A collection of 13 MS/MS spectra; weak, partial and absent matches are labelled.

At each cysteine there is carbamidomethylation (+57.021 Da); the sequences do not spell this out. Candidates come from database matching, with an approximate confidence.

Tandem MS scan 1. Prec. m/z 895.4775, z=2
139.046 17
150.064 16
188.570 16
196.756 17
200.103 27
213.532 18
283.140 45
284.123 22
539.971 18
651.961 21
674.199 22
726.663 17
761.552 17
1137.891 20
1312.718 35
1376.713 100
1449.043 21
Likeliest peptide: QATIPTSTGVATGALM(ox)VR
Estimated confidence: 0.55
Close rivals: none of these, 0.45
Peak labels: {"1376.713": "y14", "200.103": "b2", "1312.718": "y14-CH4SO", "283.140": "b3-H2O", "284.123": "b3-NH3"}

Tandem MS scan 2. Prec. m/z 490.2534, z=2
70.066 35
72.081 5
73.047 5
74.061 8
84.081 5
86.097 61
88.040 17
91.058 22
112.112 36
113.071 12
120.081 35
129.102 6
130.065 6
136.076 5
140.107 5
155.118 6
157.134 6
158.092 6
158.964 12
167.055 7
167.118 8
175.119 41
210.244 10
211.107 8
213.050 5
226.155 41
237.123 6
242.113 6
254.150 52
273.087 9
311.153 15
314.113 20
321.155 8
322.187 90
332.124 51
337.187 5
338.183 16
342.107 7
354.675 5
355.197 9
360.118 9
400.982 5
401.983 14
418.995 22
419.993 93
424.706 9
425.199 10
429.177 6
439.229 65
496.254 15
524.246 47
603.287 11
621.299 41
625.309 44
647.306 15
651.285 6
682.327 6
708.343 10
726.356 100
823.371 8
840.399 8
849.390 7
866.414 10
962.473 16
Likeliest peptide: (+26)-LNTWTYR
Estimated confidence: 0.75
Close rivals: none of these, 0.25
Peak labels: {"175.119": "y1", "338.183": "y2", "439.229": "y3", "625.309": "y4", "726.356": "y5", "840.399": "y6", "140.107": "b1", "254.150": "b2", "355.197": "b3", "158.092": "y1-NH3", "321.155": "y2-NH3", "708.343": "y5-H2O", "354.675": "y5-H2O++", "823.371": "y6-NH3", "237.123": "b2-NH3", "337.187": "b3-H2O", "524.246": "b4-NH3", "112.112": "a1", "226.155": "a2", "74.061": "immonium T", "86.097": "immonium L/I", "136.076": "immonium Y"}

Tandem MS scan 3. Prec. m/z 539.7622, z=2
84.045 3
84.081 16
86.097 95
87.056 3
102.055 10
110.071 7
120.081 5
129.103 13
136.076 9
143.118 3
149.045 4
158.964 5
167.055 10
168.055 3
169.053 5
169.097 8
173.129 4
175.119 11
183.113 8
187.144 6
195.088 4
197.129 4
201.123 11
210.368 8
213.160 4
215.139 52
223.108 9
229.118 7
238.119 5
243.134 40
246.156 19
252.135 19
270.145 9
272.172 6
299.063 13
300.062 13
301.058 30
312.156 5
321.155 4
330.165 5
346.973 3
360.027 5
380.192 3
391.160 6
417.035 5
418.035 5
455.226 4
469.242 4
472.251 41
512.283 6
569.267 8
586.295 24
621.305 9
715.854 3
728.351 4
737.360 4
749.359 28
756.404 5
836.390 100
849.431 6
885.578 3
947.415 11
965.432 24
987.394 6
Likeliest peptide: LESYNPEAR
Estimated confidence: 0.99
Mods: none
Bond coverage: 7 of 8
Protein's organism: Candidatus Nitrosocaldus
Termini: one end was not made by the enzyme
Stretches of unproven order: P6-E7
Peak labels: {"175.119": "y1", "246.156": "y2", "472.251": "y4", "586.295": "y5", "749.359": "y6", "836.390": "y7", "965.432": "y8", "243.134": "b2", "330.165": "b3", "455.226": "y4-NH3", "569.267": "y5-NH3", "947.415": "y8-H2O", "312.156": "b3-H2O", "215.139": "a2", "84.045": "immonium E-H2O", "86.097": "immonium L/I", "87.056": "immonium N", "102.055": "immonium E", "136.076": "immonium Y"}

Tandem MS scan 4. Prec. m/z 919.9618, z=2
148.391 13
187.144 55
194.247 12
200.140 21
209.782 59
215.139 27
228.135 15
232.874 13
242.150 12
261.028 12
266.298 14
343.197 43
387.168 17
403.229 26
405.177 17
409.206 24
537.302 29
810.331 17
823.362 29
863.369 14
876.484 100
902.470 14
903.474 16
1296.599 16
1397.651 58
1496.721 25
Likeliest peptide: TLQVTSW(diox)DPEIKFDK
Estimated confidence: 0.85
Close rivals: none of these, 0.15
Mods: dioxidation on W7
Bond coverage: 7 of 14
Protein's organism: Candidatus Nitrosocaldus
Stretches of unproven order: T1-L2, S6-D8, P9-I11, F13-K15
Peak labels: {"409.206": "y3", "537.302": "y4", "876.484": "y7", "1296.599": "y10", "1397.651": "y11", "1496.721": "y12", "215.139": "b2", "343.197": "b3", "187.144": "a2", "200.140": "int(QV-CO)", "228.135": "int(QV)", "242.150": "int(LQ)"}

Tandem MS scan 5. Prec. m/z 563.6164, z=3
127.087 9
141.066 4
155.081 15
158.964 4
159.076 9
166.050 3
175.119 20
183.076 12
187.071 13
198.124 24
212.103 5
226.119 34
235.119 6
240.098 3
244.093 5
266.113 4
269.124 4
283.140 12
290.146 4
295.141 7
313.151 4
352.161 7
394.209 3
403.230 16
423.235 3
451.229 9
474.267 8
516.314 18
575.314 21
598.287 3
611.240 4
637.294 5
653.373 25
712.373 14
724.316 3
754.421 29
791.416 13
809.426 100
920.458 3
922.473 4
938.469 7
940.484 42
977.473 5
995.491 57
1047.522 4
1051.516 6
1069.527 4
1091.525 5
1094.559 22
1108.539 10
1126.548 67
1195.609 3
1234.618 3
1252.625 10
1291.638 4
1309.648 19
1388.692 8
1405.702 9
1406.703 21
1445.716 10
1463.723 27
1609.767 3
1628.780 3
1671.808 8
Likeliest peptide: (+26)-AQGPGGTVGEPHTAVER
Estimated confidence: 0.85
Close rivals: none of these, 0.15
Mods: an acetaldehyde adduct on the N-terminus
Bond coverage: 14 of 16
Protein's organism: Candidatus Nitrosocaldus
Stretches of unproven order: A1-Q2, V15-E16
Peak labels: {"175.119": "y1", "403.230": "y3", "474.267": "y4", "575.314": "y5", "712.373": "y6", "809.426": "y7", "938.469": "y8", "995.491": "y9", "1094.559": "y10", "1195.609": "y11", "1252.625": "y12", "1309.648": "y13", "1406.703": "y14", "1463.723": "y15", "226.119": "b2", "283.140": "b3", "977.473": "b11", "791.416": "y7-H2O", "920.458": "y8-H2O", "1234.618": "y12-H2O", "1291.638": "y13-H2O", "1388.692": "y14-H2O", "1445.716": "y15-H2O", "266.113": "b3-NH3", "198.124": "a2", "127.087": "int(GP-CO)", "141.066": "int(GT-H2O)", "155.081": "int(GP)", "159.076": "int(GT)", "187.071": "int(GE)", "212.103": "int(GPG)", "235.119": "int(PH)", "269.124": "int(GPGG)", "313.151": "int(PGGT)"}

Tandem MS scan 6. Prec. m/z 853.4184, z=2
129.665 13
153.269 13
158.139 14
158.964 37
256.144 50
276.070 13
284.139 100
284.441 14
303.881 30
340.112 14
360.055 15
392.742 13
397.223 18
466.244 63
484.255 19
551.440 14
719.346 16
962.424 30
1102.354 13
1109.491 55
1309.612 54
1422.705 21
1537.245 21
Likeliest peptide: (+26)-AWISLFNESTNAGNR
Estimated confidence: 0.35
Close rivals: none of these, 0.65
Peak labels: {"719.346": "y7", "962.424": "y9", "1109.491": "y10", "1309.612": "y12", "1422.705": "y13", "284.139": "b2", "397.223": "b3", "484.255": "b4", "466.244": "b4-H2O", "256.144": "a2"}

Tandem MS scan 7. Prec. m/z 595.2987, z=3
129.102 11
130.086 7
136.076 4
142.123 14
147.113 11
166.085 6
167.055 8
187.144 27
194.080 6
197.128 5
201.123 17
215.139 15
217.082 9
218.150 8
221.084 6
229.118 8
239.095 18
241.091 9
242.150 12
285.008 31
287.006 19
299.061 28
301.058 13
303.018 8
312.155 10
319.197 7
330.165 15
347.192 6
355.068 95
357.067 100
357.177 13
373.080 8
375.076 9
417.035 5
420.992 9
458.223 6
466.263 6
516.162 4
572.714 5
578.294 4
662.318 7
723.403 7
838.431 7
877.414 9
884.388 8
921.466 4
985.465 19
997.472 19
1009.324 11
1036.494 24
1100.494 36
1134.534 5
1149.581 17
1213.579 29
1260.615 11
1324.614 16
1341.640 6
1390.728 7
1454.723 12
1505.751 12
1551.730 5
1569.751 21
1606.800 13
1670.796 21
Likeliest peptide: ITDLQLN(deam)M(ox)DKEFTAK
Estimated confidence: 0.99
Mods: deamidation on N7 and oxidation on M8
Bond coverage: 13 of 14
Protein's organism: Candidatus Nitrosocaldus
Stretches of unproven order: K10-E11
Peak labels: {"147.113": "y1", "218.150": "y2", "319.197": "y3", "466.263": "y4", "723.403": "y6", "838.431": "y7", "985.465": "y8", "1100.494": "y9", "1213.579": "y10", "1341.640": "y11", "1454.723": "y12", "1569.751": "y13", "1670.796": "y14", "215.139": "b2", "330.165": "b3", "129.102": "y1-H2O", "130.086": "y1-NH3", "201.123": "y2-NH3", "921.466": "y8-CH4SO", "1036.494": "y9-CH4SO", "1149.581": "y10-CH4SO", "1324.614": "y11-NH3", "662.318": "y11-H2O++", "1390.728": "y12-CH4SO", "1505.751": "y13-CH4SO", "1551.730": "y13-H2O", "1606.800": "y14-CH4SO", "197.128": "b2-H2O", "312.155": "b3-H2O", "187.144": "a2", "357.177": "int(DLQ)", "458.223": "int(TDLQ)"}

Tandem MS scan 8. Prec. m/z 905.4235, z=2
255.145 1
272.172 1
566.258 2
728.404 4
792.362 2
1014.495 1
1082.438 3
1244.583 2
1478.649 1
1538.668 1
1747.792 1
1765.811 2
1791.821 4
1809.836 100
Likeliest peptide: IAFPDTEGNDSANIAPR, carrying a sodium ion in place of a proton (+21.982 Da) at an undetermined site
Estimated confidence: 0.40
Close rivals: none of these, 0.60
Peak labels: {"272.172": "y2", "728.404": "y7", "1014.495": "y10", "1244.583": "y12", "1478.649": "y14", "566.258": "b5", "1082.438": "b10", "1538.668": "b15", "255.145": "y2-NH3", "1809.836": "parent"}

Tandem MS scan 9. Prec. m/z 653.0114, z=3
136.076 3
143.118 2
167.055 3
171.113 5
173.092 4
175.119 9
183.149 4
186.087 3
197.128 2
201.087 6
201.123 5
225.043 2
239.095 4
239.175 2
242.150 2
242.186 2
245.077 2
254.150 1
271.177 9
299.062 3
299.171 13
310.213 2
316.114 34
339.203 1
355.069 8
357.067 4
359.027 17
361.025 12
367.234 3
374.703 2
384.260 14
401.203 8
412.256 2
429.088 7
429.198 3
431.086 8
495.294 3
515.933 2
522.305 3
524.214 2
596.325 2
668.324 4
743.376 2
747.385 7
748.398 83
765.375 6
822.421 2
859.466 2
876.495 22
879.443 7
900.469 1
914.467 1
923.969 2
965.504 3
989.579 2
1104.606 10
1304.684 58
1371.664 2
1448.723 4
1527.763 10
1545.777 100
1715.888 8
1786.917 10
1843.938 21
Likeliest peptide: unknown

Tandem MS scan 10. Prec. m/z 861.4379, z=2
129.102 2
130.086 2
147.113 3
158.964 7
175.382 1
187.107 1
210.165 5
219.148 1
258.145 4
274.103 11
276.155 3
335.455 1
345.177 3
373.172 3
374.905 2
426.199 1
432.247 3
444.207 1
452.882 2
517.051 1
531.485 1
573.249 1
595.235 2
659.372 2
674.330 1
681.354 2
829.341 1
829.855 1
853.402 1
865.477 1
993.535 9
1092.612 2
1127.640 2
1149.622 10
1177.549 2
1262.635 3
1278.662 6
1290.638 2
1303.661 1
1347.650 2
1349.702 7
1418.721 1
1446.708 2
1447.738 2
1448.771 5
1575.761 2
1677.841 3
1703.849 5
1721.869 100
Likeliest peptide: no confident match

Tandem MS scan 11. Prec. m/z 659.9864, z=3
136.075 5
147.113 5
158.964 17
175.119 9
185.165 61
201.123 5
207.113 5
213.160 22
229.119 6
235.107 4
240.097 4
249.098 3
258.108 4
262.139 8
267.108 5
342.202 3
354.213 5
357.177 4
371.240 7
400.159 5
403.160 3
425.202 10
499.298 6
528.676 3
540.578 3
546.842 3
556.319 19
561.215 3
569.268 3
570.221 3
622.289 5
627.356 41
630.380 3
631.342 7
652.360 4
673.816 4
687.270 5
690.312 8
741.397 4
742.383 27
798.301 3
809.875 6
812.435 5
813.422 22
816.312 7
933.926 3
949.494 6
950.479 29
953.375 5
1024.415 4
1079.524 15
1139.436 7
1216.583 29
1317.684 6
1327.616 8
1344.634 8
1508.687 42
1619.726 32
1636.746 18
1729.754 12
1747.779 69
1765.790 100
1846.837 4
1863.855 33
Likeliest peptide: IVEQYEHEHAN(deam)AGGAPVR
Estimated confidence: 0.99
Mods: deamidation on N11
Bond coverage: 14 of 17
Protein's organism: Candidatus Nitrosocaldus
Stretches of unproven order: Y5-E6, G14-A15, P16-V17
Peak labels: {"175.119": "y1", "371.240": "y3", "499.298": "y5", "556.319": "y6", "627.356": "y7", "742.383": "y8", "813.422": "y9", "950.479": "y10", "1079.524": "y11", "1216.583": "y12", "1508.687": "y14", "1636.746": "y15", "1765.790": "y16", "622.289": "y17+++", "213.160": "b2", "342.202": "b3", "354.213": "y3-NH3", "1327.616": "y13-H2O", "1619.726": "y15-NH3", "809.875": "y15-H2O++", "1747.779": "y16-H2O", "1846.837": "y17-H2O", "185.165": "a2", "201.123": "int(VE-CO)", "229.119": "int(VE)", "240.097": "int(EQ-H2O)", "249.098": "int(EH-H2O)", "258.108": "int(EQ)", "267.108": "int(EH)", "357.177": "int(VEQ)", "136.075": "immonium Y"}

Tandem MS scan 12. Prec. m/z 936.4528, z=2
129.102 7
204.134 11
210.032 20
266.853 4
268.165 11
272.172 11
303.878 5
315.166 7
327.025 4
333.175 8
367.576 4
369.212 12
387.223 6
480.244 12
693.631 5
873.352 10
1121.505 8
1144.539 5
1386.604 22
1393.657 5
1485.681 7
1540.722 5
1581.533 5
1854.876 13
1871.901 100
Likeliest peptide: ATLTVNETGPDTGIFEGK + a sodium ion in place of a proton (+21.982 Da) (site open)
Estimated confidence: 0.40
Close rivals: none of these, 0.60
Peak labels: {"204.134": "y2", "333.175": "y3", "480.244": "y4", "1386.604": "y13", "1485.681": "y14", "387.223": "b4", "1121.505": "b11", "129.102": "y1-H2O", "315.166": "y3-H2O", "268.165": "b3-H2O", "369.212": "b4-H2O", "1871.901": "parent"}

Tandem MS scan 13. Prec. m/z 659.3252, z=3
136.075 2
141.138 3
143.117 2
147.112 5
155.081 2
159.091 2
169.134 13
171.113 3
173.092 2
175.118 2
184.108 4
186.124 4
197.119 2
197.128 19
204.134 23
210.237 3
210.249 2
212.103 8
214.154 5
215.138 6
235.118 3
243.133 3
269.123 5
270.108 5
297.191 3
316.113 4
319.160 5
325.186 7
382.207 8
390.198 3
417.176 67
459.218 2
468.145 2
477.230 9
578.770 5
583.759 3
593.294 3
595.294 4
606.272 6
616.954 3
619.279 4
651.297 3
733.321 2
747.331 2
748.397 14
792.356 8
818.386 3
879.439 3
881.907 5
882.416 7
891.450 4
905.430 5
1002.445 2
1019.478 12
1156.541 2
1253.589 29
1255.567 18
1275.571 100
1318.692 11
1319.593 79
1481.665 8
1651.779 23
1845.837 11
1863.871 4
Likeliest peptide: (+26)-IGQGLNNPHNLWESADGK
Estimated confidence: 0.85
Close rivals: none of these, 0.15
Mods: an acetaldehyde adduct on the N-terminus
Bond coverage: 15 of 17
Protein's organism: Candidatus Nitrosocaldus
Stretches of unproven order: I1-G2
Peak labels: {"147.112": "y1", "204.134": "y2", "319.160": "y3", "390.198": "y4", "477.230": "y5", "606.272": "y6", "792.356": "y7", "905.430": "y8", "1019.478": "y9", "1156.541": "y10", "578.770": "y10++", "1253.589": "y11", "1481.665": "y13", "1651.779": "y15", "197.128": "b2", "325.186": "b3", "382.207": "b4", "186.124": "y2-H2O", "459.218": "y5-H2O", "1002.445": "y9-NH3", "881.907": "y16-NH3++", "169.134": "a2", "297.191": "a3", "159.091": "immonium W", "882.416": "y16-NH3++ 13C"}

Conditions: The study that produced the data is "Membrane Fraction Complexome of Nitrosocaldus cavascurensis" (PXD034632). The biological material was derived from Candidatus Nitrosocaldus cavascurensis. Peptides were generated by digestion with trypsin. The mass spectrometer was Q Exactive HF. Processing: isotope clusters collapsed and converted to charge 1; other peaks left as measured.